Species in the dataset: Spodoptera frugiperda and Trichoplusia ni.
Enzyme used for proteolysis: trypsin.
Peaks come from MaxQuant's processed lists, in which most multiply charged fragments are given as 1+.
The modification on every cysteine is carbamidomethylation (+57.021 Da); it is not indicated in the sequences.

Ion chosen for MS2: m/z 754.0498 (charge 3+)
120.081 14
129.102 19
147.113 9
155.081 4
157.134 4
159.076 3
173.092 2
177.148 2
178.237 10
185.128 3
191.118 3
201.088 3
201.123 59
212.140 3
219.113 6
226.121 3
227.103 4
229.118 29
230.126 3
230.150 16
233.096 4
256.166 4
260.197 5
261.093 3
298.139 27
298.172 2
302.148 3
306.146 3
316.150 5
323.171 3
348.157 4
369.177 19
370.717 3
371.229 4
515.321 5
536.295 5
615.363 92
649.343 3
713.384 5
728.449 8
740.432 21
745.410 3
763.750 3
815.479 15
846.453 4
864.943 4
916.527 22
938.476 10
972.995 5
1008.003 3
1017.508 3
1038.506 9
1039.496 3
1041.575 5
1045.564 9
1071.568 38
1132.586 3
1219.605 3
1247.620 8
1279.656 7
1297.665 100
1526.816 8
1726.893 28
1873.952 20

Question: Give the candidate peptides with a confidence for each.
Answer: DLSAFAETKPEPQTENLEIK (confidence 99%)

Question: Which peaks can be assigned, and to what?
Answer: 147.113 y1 | 260.197 y2 | 745.410 y6 | 846.453 y7 | 1071.568 y9 | 536.295 y9^2 | 1297.665 y11 | 649.343 y11^2 | 713.384 y12^2 | 1526.816 y13 | 1726.893 y15 | 1873.952 y16 | 972.995 y17^2 | 229.118 b2 | 316.150 b3 | 129.102 y1-H2O | 371.229 y3-H2O | 1279.656 y11-H2O | 1008.003 y18-NH3^2 | 298.139 b3-H2O | 369.177 b4-H2O | 201.123 a2 | 159.076 int. SA | 173.092 int. AE-CO | 191.118 int. AF-CO | 201.088 int. AE | 212.140 int. TK-H2O | 219.113 int. AF | 226.121 int. PQ | 227.103 int. PE | 230.150 int. TK | 306.146 int. SAF | 348.157 int. FAE | 120.081 immonium F

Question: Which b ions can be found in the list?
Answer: b2 and b3.

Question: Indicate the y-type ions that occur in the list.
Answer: y1, y2, y6, y7, y9, y11, y12, y13, y15, y16 and y17.